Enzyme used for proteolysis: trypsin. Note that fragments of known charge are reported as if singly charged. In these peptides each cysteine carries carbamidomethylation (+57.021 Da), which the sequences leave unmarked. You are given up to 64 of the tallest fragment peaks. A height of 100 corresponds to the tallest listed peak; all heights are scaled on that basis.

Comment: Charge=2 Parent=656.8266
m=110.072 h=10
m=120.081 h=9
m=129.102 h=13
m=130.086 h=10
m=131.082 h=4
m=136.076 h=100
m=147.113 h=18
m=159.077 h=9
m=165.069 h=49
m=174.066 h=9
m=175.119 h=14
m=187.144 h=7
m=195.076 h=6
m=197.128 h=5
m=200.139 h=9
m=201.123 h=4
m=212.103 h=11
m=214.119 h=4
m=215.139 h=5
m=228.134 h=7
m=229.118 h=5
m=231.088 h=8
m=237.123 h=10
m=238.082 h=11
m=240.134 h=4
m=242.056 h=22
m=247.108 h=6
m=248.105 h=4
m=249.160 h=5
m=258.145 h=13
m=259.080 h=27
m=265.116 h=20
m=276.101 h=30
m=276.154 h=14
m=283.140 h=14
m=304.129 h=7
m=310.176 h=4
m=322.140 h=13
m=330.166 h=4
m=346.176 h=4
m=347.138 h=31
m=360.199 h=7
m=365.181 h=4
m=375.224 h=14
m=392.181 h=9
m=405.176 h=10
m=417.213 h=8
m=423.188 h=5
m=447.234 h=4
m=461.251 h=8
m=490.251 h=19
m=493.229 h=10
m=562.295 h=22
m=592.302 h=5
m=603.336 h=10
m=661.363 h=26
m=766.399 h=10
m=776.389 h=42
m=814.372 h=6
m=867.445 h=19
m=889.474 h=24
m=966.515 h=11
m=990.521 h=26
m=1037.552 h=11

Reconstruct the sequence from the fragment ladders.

The neutral mass of the precursor (m/z 656.8266, 2+) is 1311.639 Da.

y series, C-terminal end first, starting from the mass of water plus a proton (19.018):
y1 147.113: +128.095 = K
y2 276.154: +129.041 = E
y3 375.224: +99.070 = V
y4 490.251: +115.027 = D
y5 603.336: +113.085 = L/I
y6 766.399: +163.063 = Y
y7 867.445: +101.046 = T
y8 966.515: +99.070 = V
y9 1037.552: +71.037 = A
Delta mass, final y ion to intact peptide (MH+): 275.09 = perhaps M(+15.99) + Q (order unknown)

b series (read from the N-terminus; start 1.007, a proton):
b2 276.101: +275.094 = perhaps M(+15.99) + Q (order unknown)
b3 347.138: +71.037 = A

Result: {275.094}AVTYLDVEK, incomplete where a mass is shown. L stands for leucine or isoleucine, which have the same mass.

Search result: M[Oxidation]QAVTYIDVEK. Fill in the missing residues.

M[Oxidation]Q accounts for the 275.094 gap (calc. 275.094).
Whole peptide: calculated 1311.638 Da, measured 1311.639.

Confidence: firm
Peak labels: 129.102 -> y1-H2O, 130.086 -> y1-NH3, 136.076 -> imm Y, 147.113 -> y1, 212.103 -> b2-CH4SO, 248.105 -> a2, 258.145 -> y2-H2O, 276.101 -> b2, 276.154 -> y2, 283.140 -> b3-CH4SO, 347.138 -> b3, 375.224 -> y3, 392.181 -> int(YID), 490.251 -> y4, 493.229 -> int(TYID), 603.336 -> y5, 766.399 -> y6, 867.445 -> y7, 966.515 -> y8, 1037.552 -> y9